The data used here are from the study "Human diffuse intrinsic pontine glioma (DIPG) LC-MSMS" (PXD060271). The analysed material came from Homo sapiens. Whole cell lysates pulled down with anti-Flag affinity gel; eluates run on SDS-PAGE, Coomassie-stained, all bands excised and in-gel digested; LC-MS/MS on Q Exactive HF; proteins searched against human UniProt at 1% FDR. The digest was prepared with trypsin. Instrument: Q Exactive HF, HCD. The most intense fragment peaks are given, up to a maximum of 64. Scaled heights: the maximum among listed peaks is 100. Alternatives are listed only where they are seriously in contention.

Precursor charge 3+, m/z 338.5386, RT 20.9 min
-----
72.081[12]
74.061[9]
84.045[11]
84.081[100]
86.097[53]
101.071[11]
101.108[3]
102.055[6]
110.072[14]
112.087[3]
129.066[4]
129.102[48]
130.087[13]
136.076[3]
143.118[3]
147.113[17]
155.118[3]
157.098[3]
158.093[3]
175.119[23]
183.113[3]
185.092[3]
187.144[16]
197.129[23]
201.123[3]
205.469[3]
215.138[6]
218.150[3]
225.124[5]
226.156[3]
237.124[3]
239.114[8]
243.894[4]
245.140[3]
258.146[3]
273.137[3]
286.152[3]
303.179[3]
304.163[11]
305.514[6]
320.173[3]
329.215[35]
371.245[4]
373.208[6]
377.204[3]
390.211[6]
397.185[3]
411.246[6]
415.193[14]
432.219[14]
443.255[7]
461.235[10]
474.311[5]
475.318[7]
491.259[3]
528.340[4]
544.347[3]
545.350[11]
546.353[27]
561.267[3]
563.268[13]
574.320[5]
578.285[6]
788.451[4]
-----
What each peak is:
147.113 → y1 +K
74.061 → y1++
373.208 → y3 +PE
788.451 → y7
443.255 → y8++ +P
226.156 → b2 +KP
157.098 → b3++ +S
129.102 → y1-H2O
130.087 → y1-NH3
258.146 → y2-H2O
101.108 → a1
84.045 → immonium E-H2O
84.081 → immonium K-NH3
86.097 → immonium L/I
102.055 → immonium E
Proposed sequence: KPSSLKPEK [0.98]
Formula: C45H80N12O14 | Mass error: +2.2 ppm | Explained intensity: 44% | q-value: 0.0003 | Source protein: Zinc finger protein 609 (ZNF609, O15014) | Taxon: Homo sapiens | Precursor neutral mass: 1012.594 Da | Order not shown by the fragments: S4-K6, P7-E8